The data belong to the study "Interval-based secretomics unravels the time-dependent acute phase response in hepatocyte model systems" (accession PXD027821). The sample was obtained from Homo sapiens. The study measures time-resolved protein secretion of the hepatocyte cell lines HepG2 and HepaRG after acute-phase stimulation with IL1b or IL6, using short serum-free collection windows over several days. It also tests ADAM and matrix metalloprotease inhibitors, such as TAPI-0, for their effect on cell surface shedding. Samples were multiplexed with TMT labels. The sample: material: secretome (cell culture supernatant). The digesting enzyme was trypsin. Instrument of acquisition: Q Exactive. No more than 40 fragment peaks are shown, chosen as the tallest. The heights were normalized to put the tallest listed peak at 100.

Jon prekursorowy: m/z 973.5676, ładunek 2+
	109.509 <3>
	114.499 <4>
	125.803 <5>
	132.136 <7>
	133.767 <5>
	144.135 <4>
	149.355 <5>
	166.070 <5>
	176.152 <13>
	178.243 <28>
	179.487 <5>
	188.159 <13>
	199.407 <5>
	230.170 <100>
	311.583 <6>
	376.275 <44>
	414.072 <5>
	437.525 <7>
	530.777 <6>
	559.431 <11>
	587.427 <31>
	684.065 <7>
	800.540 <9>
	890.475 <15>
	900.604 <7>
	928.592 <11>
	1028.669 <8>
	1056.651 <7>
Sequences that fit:
* [+229.1629]-K[+229.1629]VNQQPNTSDK[+229.1629] [near certain, 99%]
Precursor mass error: +0.3 ppm | Explained intensity: 63% | Protein match: Ubiquitin carboxyl-terminal hydrolase 14 (USP14, P54578) | Species: Homo sapiens | Observed mass: 1945.121 Da | Order not shown by the fragments: V2-N3, P6-D10
Fragment matches: [(376.28, "y1"), (890.48, "y6"), (587.43, "b1"), (800.54, "b3"), (928.59, "b4"), (1056.65, "b5"), (559.43, "a1"), (900.60, "a4"), (230.17, "cleaved tag")]